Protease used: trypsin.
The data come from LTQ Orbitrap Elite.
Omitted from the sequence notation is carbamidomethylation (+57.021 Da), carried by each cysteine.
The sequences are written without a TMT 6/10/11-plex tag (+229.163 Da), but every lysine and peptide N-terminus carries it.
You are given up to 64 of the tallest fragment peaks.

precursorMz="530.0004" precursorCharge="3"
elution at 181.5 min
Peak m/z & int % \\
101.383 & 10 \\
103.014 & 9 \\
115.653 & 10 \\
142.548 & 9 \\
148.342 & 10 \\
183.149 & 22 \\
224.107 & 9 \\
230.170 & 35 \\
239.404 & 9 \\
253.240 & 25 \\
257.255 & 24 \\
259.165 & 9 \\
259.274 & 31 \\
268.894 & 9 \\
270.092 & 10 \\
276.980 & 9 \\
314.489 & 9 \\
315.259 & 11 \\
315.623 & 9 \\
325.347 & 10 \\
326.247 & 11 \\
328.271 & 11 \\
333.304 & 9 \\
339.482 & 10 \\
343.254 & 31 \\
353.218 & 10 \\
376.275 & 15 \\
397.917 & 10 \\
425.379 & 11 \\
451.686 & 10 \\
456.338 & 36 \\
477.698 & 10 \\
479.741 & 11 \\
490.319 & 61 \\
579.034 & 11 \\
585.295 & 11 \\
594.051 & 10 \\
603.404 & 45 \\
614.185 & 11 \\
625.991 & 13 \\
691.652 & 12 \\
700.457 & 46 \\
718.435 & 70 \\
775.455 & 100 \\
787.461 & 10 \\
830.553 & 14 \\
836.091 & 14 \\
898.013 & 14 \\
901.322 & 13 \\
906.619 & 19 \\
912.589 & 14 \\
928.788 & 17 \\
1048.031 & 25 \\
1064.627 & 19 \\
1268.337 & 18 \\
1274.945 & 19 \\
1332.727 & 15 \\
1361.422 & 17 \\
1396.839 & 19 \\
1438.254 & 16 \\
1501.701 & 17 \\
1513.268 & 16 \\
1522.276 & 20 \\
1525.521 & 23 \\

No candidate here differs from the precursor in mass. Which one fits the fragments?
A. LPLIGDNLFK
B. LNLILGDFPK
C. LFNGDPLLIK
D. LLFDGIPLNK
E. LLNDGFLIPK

Candidate D, LLFDGIPLNK. Counting the matched b and y ions gives 2 for A, 2 for B, 3 for C, 8 for D and 3 for E.

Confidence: firm, 99%
Fragment ions:
376.275	y(1)
490.319	y(2)
700.457	y(4)
343.254	b(1)
456.338	b(2)
603.404	b(3)
718.435	b(4)
775.455	b(5)
315.259	a(1)
230.170	cleaved tag